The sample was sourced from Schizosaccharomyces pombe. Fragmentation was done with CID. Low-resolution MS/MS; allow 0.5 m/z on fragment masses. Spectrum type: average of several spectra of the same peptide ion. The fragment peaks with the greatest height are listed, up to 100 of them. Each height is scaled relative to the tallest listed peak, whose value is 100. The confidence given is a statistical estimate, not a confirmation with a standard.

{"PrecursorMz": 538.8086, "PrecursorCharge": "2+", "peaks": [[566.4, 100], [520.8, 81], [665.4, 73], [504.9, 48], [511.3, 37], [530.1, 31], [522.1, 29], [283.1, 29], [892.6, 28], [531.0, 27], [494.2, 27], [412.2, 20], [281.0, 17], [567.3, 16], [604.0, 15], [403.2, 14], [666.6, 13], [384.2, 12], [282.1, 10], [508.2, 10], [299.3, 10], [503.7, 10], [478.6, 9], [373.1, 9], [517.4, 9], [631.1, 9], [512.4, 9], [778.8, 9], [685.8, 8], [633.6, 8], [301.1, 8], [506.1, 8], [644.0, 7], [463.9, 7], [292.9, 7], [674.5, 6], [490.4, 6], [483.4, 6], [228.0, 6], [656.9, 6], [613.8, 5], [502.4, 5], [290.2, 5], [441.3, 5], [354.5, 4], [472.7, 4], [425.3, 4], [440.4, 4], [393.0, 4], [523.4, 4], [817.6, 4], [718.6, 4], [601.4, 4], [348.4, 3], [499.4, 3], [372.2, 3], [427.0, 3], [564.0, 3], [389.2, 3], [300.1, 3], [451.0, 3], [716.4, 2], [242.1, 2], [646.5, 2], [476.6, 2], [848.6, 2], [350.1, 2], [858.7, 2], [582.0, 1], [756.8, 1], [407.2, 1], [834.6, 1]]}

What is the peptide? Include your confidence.
1) LANLVYIDR | high

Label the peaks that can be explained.
290.2 y2 | 403.2 y3 | 566.4 y4 | 665.4 y5 | 892.6 y7 | 299.3 b3 | 412.2 b4 | 511.3 b5 | 674.5 b6 | 281.0 b3-H2O | 494.2 b5-NH3 | 483.4 a5 | 530.1 parent-H2O^2 | 512.4 b5 iso1 | 567.3 y4 iso1 | 666.6 y5 iso1